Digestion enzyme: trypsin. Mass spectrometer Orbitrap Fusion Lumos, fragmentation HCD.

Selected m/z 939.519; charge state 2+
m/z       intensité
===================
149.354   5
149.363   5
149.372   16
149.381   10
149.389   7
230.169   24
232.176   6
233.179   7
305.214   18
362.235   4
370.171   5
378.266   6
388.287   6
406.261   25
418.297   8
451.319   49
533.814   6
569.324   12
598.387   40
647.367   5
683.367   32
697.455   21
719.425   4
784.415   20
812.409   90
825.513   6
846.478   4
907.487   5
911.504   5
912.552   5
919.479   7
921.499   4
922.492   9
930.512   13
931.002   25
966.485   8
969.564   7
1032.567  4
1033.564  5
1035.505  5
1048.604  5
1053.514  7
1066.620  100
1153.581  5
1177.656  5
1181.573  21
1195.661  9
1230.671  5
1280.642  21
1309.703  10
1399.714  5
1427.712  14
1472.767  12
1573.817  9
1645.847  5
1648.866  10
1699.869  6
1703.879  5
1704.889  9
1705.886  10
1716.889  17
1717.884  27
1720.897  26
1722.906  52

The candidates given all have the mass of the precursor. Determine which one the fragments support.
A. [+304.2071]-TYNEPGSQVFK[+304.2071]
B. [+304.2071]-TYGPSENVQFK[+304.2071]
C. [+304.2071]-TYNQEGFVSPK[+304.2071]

A
The number of matched b and y ions is 20 for A, 10 for B and 8 for C.

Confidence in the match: almost certain, 99%
Identified fragments: 305.21 is tag ion | 370.17 is internal-PGSQ | 378.27 is a1 | 406.26 is b1 | 451.32 is y1 | 533.81 is y7^2+ | 569.32 is b2 | 598.39 is y2 | 683.37 is b3 | 697.46 is y3 | 784.42 is a4 | 812.41 is b4 | 825.51 is y4 | 912.55 is y5 | 930.51 is precursor-H2O^2+ | 931.00 is precursor-NH3^2+ | 966.49 is b6 | 969.56 is y6 | 1035.51 is b7-H2O | 1048.60 is y7-H2O | 1053.51 is b7 | 1066.62 is y7 | 1153.58 is a8 | 1177.66 is y8-H2O | 1181.57 is b8 | 1195.66 is y8 | 1280.64 is b9 | 1309.70 is y9 | 1399.71 is a10 | 1427.71 is b10 | 1472.77 is y10